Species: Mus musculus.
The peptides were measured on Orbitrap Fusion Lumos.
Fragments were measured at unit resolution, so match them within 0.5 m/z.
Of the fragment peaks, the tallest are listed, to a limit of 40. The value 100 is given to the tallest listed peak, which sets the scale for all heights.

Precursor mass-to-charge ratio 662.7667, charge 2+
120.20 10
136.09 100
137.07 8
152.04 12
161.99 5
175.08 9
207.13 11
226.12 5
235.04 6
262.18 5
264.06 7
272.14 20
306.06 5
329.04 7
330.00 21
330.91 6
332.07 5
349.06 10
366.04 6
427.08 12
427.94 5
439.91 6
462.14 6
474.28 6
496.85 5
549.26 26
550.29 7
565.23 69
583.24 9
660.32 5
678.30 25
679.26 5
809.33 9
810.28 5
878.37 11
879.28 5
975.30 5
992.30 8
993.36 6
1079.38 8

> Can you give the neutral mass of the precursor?
With 1.00728 as the proton mass, (m/z − 1.00728) × 2 = 1323.519 Da.

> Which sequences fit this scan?
FSNS(+79.97)MESLSSR, very likely

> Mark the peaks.
549.26 y5, 678.30 y6, 207.13 a2, 878.37 y8-H3PO4 or b8-H3PO4, 349.06 b3 or y3, 809.33 y7, 175.08 y1, 992.30 y9-H3PO4, 1079.38 y10-H3PO4, 550.29 y5 M+1, 462.14 y4, 235.04 b2, 993.36 y9-H3PO4 M+1, 496.85 y9-H3PO4++, 679.26 y6 M+1, 660.32 y6-H2O, 262.18 y2, 810.28 y7 M+1

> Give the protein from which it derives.
Inactive tyrosine-protein kinase PEAK1 (Peak1, Q69Z38), residues 1236 to 1246.

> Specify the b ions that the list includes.
b2.